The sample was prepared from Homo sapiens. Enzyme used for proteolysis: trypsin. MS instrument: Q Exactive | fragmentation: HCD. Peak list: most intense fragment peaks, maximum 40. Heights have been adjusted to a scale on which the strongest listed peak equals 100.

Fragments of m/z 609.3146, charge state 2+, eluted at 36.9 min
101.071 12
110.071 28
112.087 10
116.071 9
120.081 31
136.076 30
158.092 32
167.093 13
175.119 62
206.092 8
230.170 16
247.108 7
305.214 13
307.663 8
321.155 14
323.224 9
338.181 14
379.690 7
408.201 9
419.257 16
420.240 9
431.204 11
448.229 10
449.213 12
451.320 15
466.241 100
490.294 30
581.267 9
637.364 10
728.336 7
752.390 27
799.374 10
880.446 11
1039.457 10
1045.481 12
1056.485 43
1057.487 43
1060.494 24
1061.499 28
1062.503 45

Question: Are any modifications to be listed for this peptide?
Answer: Yes - a TMTpro tag on the N-terminus.

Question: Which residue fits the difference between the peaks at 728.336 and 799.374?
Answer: Delta = 71.038; match: alanine (A) (residue mass 71.037).

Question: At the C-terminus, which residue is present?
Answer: R = arginine.

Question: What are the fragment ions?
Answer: 175.119 -> y1; 338.181 -> y2; 466.241 -> y3; 581.267 -> y4; 728.336 -> y5; 799.374 -> y6; 419.257 -> b1; 490.294 -> b2; 637.364 -> b3; 752.390 -> b4; 880.446 -> b5; 158.092 -> y1-NH3; 321.155 -> y2-NH3; 448.229 -> y3-H2O; 449.213 -> y3-NH3; 101.071 -> Imm-Q; 112.087 -> Imm-R-NH3; 120.081 -> Imm-F; 136.076 -> Imm-Y; 305.214 -> intact tag

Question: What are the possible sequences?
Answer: (tmtpro)-NAFDQYR
Confidence: 99%

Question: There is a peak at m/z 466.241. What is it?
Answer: The peak at m/z 466.241 is assigned to y3, which represents the last 3 residues (QYR), charge 1+.